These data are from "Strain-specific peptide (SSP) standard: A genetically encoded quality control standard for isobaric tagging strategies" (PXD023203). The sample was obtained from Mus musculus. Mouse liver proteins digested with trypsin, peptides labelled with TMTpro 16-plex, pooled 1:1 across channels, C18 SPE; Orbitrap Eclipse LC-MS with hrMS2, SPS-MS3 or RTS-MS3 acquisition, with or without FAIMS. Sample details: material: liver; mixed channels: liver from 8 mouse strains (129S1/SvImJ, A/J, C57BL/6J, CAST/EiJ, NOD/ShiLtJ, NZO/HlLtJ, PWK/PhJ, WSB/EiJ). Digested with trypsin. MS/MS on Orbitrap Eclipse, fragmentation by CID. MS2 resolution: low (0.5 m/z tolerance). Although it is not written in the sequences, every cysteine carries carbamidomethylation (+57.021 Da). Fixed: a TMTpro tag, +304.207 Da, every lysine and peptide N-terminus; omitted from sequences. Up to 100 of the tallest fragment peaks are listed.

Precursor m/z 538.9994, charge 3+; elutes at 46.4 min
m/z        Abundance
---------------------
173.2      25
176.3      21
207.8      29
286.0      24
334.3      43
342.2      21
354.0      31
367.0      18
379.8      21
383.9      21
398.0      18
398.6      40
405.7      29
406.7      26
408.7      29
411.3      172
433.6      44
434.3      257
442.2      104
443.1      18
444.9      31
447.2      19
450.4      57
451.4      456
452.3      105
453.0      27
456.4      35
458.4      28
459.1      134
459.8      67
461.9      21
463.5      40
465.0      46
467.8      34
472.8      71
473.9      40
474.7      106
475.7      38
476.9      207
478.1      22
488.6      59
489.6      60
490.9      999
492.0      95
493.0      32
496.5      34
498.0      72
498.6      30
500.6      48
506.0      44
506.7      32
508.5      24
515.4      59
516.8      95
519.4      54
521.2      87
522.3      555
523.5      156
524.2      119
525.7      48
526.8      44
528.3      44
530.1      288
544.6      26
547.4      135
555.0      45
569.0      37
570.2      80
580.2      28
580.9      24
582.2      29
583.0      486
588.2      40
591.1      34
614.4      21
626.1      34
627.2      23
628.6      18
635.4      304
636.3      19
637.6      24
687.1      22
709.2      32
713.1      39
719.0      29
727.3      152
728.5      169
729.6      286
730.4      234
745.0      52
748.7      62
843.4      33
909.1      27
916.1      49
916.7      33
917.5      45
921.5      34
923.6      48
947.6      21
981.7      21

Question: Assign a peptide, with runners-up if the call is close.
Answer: HQPT[+27.9949]AIIAK (prob. 90%)

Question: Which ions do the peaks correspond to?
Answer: 490.9 (b6 2+), 522.3 (y2), 583.0 (b8 2+), 451.4 (y1), 635.4 (y3), 434.3 (b5 2+), 547.4 (b7 2+), 474.7 (y6 2+), 452.3 (y1 isotope), 442.2 (b1), 570.2 (b2), 636.3 (y3 isotope), 443.1 (b1 isotope)